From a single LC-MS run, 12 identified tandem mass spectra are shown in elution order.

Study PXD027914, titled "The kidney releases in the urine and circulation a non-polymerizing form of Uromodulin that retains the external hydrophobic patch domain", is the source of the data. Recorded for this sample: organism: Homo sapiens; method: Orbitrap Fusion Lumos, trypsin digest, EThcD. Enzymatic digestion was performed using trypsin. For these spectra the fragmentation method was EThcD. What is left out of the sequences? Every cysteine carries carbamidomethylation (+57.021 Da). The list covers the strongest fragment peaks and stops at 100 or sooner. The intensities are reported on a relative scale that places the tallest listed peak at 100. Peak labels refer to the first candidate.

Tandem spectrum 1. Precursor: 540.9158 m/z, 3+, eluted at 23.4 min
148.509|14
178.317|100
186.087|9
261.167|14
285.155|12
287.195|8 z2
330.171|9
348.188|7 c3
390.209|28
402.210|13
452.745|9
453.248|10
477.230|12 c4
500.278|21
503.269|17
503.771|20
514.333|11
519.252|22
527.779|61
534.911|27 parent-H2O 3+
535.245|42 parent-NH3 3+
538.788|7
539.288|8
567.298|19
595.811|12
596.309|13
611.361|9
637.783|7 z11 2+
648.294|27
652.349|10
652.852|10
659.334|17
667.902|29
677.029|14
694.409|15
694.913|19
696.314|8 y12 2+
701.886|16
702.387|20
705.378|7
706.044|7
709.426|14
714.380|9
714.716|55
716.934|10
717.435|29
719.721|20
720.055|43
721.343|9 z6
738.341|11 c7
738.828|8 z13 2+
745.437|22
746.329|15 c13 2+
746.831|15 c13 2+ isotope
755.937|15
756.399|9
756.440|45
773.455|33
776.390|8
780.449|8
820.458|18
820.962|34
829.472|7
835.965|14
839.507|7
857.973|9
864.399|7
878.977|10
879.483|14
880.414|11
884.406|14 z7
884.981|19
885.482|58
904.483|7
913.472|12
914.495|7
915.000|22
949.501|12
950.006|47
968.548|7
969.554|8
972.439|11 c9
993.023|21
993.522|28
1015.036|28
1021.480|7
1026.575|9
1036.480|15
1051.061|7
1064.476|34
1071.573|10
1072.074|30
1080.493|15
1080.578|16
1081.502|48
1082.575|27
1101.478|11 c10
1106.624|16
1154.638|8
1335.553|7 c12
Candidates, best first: {"QTTEFGGYAESM[+15.9949]RK": "90%"}

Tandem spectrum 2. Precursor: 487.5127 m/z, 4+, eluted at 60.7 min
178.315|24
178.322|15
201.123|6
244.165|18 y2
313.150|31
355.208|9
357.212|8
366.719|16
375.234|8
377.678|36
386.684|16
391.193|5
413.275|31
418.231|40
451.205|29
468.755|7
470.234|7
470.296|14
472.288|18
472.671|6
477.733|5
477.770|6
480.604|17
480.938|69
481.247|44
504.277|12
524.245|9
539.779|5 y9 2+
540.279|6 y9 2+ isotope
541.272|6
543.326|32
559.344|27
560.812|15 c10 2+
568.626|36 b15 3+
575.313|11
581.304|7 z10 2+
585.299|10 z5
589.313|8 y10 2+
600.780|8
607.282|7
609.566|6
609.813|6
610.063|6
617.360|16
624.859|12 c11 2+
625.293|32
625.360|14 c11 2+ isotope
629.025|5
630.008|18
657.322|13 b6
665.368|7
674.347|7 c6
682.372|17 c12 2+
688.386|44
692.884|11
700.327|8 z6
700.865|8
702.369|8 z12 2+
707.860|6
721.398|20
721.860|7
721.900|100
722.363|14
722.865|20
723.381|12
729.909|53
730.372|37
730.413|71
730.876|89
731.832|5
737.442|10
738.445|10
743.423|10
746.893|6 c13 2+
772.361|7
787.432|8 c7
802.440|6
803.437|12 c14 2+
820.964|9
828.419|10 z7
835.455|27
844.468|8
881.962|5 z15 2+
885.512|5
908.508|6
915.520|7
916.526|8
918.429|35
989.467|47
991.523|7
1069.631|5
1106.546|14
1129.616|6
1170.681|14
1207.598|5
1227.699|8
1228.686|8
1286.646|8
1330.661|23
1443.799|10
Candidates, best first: {"APLVM[+15.9949]EIVPHKDEIDPK": "90%"}

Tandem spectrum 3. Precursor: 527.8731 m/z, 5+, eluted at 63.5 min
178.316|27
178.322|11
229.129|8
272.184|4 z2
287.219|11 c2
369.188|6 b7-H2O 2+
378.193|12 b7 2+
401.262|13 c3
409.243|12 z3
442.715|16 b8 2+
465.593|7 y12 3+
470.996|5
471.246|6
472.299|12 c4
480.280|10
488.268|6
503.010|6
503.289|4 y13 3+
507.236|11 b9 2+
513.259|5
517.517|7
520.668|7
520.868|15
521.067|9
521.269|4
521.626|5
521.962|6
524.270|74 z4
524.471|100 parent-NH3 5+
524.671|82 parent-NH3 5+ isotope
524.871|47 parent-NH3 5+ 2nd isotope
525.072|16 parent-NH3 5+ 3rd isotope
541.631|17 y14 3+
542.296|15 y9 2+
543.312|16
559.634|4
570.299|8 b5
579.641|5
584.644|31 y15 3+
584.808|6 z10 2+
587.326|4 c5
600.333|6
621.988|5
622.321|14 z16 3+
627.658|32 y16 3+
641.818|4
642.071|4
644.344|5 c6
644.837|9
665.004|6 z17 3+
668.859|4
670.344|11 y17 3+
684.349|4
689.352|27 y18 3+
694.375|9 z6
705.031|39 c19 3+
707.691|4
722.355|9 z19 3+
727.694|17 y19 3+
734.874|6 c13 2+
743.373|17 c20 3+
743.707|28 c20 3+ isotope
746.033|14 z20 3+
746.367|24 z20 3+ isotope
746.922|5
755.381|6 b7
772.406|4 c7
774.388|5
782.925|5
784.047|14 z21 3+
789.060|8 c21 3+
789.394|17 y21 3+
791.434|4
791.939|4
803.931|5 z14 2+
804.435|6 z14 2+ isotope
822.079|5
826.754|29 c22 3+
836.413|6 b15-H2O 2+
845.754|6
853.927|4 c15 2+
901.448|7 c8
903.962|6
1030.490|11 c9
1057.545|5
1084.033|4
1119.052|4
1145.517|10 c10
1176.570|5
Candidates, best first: {"RINADGQEEDIPLTHVHLGDHLR": "99%"}

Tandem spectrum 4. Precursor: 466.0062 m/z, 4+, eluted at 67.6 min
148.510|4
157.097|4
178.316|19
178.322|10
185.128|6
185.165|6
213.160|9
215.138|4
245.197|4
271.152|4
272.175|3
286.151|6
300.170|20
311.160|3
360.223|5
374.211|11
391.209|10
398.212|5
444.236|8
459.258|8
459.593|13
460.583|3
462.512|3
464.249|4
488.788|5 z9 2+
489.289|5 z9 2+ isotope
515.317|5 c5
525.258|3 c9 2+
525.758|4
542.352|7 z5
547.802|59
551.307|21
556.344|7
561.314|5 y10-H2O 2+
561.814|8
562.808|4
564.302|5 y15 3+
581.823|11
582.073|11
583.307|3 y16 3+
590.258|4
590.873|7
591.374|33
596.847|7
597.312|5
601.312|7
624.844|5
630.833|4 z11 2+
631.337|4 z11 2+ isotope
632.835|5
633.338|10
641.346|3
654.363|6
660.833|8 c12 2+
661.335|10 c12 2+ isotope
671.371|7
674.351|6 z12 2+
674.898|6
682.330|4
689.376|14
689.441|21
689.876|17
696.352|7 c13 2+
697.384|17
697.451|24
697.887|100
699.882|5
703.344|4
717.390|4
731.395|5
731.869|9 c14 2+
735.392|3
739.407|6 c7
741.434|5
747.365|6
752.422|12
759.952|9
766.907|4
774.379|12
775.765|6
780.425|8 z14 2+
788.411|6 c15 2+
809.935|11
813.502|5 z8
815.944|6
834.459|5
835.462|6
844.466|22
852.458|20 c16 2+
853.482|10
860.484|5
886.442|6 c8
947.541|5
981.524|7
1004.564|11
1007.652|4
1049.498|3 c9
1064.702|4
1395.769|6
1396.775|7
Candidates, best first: {"LGDVLSHM[+15.9949]YLASAALKR": "90%"}

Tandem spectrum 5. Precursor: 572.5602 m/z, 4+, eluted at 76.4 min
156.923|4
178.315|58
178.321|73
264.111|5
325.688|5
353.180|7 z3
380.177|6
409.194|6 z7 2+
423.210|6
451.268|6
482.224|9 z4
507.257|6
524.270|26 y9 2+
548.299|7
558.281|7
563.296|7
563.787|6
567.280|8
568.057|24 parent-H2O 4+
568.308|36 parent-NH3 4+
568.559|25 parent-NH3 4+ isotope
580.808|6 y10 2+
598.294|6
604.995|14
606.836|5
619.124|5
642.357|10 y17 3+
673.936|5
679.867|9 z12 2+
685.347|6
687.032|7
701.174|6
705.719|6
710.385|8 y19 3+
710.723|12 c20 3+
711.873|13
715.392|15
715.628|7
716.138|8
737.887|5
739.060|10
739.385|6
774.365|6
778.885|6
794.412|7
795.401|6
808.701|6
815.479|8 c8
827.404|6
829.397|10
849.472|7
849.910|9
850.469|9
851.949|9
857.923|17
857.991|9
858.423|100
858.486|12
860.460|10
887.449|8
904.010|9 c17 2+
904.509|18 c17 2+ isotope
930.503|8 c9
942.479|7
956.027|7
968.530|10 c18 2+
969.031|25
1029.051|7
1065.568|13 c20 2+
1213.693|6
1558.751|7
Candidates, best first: {"GTGFLPKPDLTITITPHEHGR": "99%"}

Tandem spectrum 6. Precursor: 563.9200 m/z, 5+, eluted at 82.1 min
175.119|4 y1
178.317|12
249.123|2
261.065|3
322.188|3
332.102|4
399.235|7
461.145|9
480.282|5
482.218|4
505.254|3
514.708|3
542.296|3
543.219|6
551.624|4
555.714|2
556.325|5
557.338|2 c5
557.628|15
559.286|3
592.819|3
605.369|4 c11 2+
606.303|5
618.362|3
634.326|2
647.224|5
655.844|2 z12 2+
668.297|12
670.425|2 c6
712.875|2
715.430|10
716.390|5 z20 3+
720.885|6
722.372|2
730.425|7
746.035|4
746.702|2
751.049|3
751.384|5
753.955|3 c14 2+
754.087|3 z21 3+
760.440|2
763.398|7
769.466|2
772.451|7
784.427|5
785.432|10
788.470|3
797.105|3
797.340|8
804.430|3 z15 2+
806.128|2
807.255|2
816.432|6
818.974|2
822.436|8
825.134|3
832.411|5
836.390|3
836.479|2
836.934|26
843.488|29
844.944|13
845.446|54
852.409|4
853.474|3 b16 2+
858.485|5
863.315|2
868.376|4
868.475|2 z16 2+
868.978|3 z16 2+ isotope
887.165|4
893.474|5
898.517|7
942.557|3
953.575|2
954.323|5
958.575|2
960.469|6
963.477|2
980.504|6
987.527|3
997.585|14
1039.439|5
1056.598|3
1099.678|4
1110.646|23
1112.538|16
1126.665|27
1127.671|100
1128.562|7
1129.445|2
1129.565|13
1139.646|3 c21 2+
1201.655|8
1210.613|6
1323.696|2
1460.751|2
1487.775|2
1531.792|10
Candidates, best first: {"IQLGQLKPGEKLPSESTIVLEHGVSR": "90%"}

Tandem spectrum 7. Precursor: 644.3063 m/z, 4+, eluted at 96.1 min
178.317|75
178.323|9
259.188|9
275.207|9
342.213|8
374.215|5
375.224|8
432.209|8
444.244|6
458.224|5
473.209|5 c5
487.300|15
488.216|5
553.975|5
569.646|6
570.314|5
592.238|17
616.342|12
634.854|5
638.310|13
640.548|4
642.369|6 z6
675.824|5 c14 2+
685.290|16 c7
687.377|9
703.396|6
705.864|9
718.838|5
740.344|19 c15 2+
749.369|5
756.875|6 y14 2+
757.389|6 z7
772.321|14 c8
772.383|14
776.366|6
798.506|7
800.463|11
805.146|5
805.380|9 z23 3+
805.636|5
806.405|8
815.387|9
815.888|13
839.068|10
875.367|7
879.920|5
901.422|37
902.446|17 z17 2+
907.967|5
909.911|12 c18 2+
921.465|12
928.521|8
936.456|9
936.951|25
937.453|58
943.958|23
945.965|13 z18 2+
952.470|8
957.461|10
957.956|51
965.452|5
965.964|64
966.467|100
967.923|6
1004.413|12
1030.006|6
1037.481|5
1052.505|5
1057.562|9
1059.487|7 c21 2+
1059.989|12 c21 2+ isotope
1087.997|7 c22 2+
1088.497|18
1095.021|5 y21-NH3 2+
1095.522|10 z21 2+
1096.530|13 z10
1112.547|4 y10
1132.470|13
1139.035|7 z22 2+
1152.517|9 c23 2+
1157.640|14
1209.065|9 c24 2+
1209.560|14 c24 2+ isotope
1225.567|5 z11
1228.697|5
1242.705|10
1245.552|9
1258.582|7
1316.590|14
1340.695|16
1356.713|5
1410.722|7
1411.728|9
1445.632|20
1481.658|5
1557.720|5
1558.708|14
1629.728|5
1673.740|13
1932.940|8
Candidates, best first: {"SGHSSDPSLGHSALEAMHDAIGELR": "99%"}

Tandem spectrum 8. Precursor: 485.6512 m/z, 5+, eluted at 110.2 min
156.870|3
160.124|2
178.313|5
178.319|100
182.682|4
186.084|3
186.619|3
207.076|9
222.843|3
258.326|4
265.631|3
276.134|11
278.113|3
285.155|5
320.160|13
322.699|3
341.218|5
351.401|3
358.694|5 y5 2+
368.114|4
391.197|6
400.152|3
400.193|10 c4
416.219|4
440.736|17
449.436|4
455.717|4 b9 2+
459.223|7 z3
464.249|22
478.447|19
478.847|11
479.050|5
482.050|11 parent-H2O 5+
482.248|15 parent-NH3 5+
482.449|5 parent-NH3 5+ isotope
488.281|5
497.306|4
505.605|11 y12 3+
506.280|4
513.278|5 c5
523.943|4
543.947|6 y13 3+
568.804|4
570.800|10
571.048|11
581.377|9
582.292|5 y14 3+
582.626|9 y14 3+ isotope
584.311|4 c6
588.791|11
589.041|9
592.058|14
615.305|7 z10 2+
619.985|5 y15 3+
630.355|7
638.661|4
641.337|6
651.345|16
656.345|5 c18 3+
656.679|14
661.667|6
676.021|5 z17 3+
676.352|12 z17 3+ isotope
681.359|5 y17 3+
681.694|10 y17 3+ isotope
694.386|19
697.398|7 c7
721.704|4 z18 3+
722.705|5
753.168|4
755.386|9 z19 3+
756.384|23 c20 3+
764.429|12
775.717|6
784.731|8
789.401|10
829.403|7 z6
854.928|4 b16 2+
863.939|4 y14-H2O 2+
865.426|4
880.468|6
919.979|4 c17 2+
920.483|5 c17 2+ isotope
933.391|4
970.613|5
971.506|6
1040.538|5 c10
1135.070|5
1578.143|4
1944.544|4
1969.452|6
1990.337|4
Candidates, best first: {"GSTHLALDDIRESIAELQHYR": "99%"}

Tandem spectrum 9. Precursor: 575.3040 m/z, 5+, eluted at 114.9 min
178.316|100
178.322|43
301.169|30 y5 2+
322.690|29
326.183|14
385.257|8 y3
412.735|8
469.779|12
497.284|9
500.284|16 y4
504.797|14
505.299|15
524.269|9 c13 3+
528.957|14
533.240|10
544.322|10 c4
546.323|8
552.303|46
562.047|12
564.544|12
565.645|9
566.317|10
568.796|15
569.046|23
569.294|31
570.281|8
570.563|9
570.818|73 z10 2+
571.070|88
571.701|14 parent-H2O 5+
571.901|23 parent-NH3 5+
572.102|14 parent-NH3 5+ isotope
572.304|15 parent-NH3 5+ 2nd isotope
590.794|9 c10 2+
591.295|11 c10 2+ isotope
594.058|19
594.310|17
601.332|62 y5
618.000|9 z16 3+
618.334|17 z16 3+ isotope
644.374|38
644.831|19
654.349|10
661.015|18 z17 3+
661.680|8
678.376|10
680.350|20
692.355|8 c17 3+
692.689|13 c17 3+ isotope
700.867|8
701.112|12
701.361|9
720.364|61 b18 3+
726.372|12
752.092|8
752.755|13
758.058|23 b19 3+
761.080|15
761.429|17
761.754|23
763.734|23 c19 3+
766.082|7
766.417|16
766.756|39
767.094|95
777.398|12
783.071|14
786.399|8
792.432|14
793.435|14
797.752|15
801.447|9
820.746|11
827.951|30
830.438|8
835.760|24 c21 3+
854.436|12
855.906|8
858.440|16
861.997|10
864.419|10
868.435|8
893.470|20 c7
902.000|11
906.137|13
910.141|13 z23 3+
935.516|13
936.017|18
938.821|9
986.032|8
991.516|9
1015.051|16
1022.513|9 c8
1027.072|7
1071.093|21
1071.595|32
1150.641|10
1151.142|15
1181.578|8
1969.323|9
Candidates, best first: {"QRIEAMFEASRPHYLIDTITDLPR": "95%"}

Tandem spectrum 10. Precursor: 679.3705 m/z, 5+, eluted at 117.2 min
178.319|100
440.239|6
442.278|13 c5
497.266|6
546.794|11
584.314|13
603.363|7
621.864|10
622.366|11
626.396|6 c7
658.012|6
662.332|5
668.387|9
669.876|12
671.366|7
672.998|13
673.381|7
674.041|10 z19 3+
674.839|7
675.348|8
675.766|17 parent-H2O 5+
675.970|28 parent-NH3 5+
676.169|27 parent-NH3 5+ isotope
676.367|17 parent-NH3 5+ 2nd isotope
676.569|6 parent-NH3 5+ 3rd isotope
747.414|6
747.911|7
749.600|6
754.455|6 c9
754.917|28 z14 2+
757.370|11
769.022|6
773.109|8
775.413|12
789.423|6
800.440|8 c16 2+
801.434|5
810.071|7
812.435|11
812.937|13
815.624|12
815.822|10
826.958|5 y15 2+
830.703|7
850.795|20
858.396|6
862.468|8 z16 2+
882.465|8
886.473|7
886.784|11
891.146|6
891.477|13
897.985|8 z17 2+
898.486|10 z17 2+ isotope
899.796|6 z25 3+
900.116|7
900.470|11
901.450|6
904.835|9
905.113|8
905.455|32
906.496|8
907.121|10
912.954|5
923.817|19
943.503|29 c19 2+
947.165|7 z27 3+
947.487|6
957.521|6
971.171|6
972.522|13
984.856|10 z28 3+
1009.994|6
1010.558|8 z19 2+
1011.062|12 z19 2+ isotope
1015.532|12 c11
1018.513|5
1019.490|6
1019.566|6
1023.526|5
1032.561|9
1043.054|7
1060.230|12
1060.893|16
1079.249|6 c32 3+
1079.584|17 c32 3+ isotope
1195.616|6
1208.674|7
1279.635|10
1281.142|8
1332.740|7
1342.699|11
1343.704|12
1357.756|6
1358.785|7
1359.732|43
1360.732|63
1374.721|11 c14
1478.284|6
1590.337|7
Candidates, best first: {"KAGPALAAGCTM[+15.9949]VIKPASQTPFSALALVELAHR": "90%"}

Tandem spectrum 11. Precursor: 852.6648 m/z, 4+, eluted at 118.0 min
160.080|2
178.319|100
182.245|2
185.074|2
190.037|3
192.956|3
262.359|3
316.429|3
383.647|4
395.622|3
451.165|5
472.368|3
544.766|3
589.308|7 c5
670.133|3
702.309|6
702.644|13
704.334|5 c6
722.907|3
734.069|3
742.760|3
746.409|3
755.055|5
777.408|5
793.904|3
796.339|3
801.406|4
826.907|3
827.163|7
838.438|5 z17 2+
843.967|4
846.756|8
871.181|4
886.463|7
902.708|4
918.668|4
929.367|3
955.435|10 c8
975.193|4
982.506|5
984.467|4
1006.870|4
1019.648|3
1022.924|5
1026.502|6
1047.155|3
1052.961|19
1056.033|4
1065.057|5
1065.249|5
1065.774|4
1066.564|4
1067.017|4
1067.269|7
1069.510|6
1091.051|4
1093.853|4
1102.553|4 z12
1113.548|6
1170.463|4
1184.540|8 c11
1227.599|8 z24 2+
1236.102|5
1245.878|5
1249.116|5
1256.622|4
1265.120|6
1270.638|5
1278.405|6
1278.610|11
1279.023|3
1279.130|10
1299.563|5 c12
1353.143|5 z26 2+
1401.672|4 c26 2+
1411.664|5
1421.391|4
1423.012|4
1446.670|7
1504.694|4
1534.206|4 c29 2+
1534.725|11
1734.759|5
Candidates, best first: {"WKADADNHGATDFTWDLFVVAGNPGVHAGNPK": "90%"}

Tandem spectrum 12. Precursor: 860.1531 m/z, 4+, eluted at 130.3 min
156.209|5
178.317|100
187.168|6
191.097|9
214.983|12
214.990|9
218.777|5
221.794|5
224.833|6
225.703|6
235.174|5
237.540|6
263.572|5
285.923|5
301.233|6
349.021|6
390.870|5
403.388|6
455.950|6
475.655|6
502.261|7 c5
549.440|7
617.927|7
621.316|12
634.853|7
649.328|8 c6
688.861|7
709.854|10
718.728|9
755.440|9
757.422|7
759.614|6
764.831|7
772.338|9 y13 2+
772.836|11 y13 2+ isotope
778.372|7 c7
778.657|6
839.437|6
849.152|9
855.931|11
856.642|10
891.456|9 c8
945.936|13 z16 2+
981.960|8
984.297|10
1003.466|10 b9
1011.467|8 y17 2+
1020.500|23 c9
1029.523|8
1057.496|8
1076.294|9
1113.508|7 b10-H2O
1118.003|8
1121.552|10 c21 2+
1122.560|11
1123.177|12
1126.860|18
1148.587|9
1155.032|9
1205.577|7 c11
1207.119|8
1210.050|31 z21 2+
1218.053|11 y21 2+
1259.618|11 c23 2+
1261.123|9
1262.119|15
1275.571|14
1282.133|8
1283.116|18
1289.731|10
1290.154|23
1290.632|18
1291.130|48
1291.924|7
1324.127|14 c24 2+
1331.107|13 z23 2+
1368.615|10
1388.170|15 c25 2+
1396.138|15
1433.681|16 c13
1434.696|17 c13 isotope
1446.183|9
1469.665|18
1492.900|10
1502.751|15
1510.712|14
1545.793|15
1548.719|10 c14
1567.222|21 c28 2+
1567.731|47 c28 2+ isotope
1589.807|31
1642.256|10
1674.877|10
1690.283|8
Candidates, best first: {"LAENGFELEQGDIDLLHTATGEFEKDQDM[+15.9949]R": "90%"}